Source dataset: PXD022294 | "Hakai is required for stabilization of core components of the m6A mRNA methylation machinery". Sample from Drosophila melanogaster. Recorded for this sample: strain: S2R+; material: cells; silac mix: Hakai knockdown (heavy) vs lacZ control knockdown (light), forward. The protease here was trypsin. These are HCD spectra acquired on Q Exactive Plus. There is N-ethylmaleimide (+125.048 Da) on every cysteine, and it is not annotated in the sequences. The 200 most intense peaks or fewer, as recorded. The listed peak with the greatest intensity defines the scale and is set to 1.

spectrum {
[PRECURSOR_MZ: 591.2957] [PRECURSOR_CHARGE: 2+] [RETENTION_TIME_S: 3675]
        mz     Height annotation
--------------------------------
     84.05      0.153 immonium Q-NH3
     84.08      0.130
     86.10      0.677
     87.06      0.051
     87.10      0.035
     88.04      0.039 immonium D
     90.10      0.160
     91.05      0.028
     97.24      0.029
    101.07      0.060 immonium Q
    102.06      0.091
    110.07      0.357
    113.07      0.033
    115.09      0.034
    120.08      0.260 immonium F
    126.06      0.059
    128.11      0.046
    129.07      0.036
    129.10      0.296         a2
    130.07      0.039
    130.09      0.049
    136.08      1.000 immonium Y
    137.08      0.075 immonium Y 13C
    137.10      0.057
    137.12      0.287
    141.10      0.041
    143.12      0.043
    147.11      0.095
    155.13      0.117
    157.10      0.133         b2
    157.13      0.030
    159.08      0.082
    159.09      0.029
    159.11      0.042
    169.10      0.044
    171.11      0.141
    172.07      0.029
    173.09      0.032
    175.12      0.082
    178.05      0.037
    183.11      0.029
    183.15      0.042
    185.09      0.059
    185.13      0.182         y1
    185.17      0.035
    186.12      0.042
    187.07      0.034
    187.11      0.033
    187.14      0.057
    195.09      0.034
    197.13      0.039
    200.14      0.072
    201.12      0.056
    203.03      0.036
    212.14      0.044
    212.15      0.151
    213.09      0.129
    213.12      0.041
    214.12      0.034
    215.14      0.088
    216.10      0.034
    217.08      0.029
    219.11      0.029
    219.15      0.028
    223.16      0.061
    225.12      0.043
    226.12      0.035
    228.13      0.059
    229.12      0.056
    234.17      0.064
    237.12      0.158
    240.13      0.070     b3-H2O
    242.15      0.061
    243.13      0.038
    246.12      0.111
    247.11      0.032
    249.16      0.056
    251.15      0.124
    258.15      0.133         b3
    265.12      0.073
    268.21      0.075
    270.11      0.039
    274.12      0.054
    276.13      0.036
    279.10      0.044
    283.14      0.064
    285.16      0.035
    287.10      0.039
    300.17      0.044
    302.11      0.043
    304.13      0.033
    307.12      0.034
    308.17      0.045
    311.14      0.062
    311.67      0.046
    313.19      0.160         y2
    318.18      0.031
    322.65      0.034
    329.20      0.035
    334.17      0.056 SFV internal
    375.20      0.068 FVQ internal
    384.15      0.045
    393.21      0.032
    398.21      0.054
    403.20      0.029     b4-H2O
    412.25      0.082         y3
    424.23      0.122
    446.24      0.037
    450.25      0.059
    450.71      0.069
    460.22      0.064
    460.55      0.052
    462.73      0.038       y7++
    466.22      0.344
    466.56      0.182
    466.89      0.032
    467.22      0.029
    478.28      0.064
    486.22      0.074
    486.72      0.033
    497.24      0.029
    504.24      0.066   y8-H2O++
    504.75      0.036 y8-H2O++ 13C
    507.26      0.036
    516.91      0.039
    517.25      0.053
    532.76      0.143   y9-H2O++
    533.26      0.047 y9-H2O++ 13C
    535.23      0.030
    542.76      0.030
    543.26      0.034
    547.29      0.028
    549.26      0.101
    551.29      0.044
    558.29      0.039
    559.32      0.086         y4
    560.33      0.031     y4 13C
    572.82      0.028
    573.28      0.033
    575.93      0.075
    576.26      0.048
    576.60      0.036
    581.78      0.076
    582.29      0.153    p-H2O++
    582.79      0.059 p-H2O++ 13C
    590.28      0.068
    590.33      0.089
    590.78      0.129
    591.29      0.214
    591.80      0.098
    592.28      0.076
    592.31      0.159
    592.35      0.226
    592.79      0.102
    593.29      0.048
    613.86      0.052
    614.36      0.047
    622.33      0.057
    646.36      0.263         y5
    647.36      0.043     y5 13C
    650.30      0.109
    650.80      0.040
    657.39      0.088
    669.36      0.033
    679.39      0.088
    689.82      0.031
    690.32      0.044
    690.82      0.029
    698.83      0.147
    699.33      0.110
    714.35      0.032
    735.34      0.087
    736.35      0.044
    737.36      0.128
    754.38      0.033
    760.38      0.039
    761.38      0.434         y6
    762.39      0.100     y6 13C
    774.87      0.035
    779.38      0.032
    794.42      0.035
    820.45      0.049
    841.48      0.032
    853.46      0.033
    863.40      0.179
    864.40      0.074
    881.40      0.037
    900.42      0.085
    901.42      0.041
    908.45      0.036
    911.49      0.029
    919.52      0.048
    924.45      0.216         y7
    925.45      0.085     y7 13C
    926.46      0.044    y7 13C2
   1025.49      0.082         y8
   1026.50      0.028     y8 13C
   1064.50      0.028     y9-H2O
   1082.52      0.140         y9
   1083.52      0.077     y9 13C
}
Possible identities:
#1 VGTYDSFVQR(+10.01) 99%
Mods: a heavy SILAC label on R10; Elemental formula: C46[13C]6H78N10[15N]4O17; Calculated monoisotopic mass: 1180.5752 Da; Matched intensity: 31%; Bond coverage: 9 of 9; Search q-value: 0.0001